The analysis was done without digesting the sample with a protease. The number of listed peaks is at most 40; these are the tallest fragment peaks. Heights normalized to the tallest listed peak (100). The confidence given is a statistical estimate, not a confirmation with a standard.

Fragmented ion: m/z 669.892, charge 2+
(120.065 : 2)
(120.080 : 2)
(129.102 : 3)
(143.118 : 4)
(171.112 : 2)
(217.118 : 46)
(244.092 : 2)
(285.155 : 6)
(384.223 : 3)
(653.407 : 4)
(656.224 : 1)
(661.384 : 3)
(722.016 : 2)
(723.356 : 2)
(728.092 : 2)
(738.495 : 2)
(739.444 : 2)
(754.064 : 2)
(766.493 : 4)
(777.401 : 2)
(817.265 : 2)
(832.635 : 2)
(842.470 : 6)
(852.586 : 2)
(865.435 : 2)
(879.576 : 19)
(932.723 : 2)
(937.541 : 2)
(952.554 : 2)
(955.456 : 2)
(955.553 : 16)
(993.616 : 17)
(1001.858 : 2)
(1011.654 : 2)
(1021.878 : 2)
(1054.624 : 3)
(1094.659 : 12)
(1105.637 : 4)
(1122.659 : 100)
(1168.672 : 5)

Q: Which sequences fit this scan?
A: GLNVLRIINEPT
Posterior probability: 0.99

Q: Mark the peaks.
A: 120.065 y(1), 217.118 y(2), 842.470 y(7), 955.553 y(8), 1054.624 y(9), 1168.672 y(10), 171.112 b(2), 285.155 b(3), 384.223 b(4), 653.407 b(6), 766.493 b(7), 879.576 b(8), 993.616 b(9), 1122.659 b(10), 937.541 y(8)-H2O, 1105.637 b(10)-NH3, 143.118 a(2), 738.495 a(7), 1094.659 a(10), 244.092 internal NE

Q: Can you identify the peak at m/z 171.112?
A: The peak at m/z 171.112 is the ion b(2), which here means the first 2 residues (GL), charge 1+.

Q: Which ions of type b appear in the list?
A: b2, b3, b4, b6, b7, b8, b9 and b10.